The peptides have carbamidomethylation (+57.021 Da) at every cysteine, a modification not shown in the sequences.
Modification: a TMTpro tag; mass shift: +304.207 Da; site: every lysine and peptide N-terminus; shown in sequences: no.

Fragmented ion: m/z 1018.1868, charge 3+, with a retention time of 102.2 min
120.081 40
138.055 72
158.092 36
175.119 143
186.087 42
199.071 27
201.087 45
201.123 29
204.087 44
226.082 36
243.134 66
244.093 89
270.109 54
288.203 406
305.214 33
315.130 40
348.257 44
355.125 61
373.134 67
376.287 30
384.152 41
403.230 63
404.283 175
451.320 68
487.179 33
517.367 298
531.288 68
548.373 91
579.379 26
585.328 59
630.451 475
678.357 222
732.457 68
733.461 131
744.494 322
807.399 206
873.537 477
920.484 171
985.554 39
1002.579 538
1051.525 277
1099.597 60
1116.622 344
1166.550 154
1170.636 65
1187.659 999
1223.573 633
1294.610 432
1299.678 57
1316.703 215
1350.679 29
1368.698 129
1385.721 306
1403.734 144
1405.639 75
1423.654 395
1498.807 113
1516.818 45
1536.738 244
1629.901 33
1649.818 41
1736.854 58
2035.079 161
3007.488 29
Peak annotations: immonium F at 120.081, y1-NH3 at 158.092, y1 at 175.119, internal NA at 186.087, internal AE at 201.087, internal SL at 201.123, internal NE-H2O at 226.082, internal LE at 243.134, internal NE at 244.093, y2 at 288.203, cleaved tag at 305.214, internal ENA at 315.130, internal NEE-H2O at 355.125, internal NEE at 373.134, a1 at 376.287, y3 at 403.230, b1 at 404.283, internal NEEN at 487.179, b2 at 517.367, y4 at 531.288, b3 at 630.451, y5 at 678.357, b4 at 744.494, y6 at 807.399, b5 at 873.537, y7 at 920.484, b6-NH3 at 985.554, b6 at 1002.579, y8 at 1051.525, b7-NH3 at 1099.597, b7 at 1116.622, y9 at 1166.550, b8-NH3 at 1170.636, b8 at 1187.659, y10 at 1223.573, y11 at 1294.610, b9-NH3 at 1299.678, b9 at 1316.703, b10-H2O at 1385.721, b10 at 1403.734, y12-H2O at 1405.639, y12 at 1423.654, b11-H2O at 1498.807, b11 at 1516.818, y13 at 1536.738, b12 at 1629.901, y14 at 1649.818, y15 at 1736.854
Peptide: VIINEENAESLLEAGDMLEFQDIR
Est. probability: 99%
Calculated monoisotopic mass: 3051.5395 Da; Error: -0.3 ppm; Explained intensity: 89%; Cleavages seen: 23 of 23; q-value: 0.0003; Protein: Nuclear restricted protein in brain (Enc1, A0A8I5Y5L9); Location: 110-133; Organism: Rattus norvegicus; Precursor neutral mass: 3051.539 Da

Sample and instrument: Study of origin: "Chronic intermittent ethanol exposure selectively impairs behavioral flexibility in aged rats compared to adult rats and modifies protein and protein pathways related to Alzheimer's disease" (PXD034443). Organism: Rattus norvegicus. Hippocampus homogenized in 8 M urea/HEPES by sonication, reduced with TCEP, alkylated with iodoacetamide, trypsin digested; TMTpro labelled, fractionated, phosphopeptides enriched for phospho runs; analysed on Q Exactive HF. Recorded for this sample: material: hippocampus; time: aged (70 weeks old at start); tmt mix: ethanol gavage and water gavage rats; fraction: 15. The proteins had been digested by trypsin. Spectrometer: Q Exactive HF.